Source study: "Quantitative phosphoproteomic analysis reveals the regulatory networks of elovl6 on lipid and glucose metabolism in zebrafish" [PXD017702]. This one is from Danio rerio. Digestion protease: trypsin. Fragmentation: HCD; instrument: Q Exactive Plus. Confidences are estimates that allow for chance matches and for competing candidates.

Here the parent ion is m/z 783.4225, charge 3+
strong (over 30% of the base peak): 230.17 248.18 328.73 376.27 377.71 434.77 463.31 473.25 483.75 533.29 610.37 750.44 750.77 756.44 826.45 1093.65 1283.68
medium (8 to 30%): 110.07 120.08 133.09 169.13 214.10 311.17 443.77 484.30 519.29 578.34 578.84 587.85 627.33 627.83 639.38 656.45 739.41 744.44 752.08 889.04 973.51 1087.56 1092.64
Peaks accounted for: {"b4^2": 483.75, "b2-H3PO4^2": 328.73, "cleaved tag": 230.17, "b5^2": 533.29, "b4-H3PO4^2": 434.77, "y1": 376.27, "b2^2": 377.71, "y2": 463.31, "y5": 826.45, "y3": 610.37, "y9": 1283.68, "y7": 1087.56, "b5-H3PO4^2": 484.30, "y4": 739.41, "b2-H3PO4": 656.45, "y6": 973.51, "immonium F": 120.08, "int(PVN)": 311.17, "b8-H3PO4^2": 639.38}
Candidate peptides:
1. [+229.1629]-K[+229.1629]S[+79.9663]PDVPVNFSEFSK[+229.1629] | 0.99
Modified residues: a TMT 6/10/11-plex tag on the N-terminus, a TMT 6/10/11-plex tag on K1, phosphorylation on S2 and a TMT 6/10/11-plex tag on K14 | Elemental formula: C96[13C]12H170N20[15N]3O32P | Calculated monoisotopic mass: 2347.2433 Da | From protein: High mobility group protein B2 (hmgb2b, Q66IB6) | Protein positions: 30-43 | Neutral mass: 2347.246 Da | Order not fixed by the main ion series: K1-S2, P3-D4, P6-V7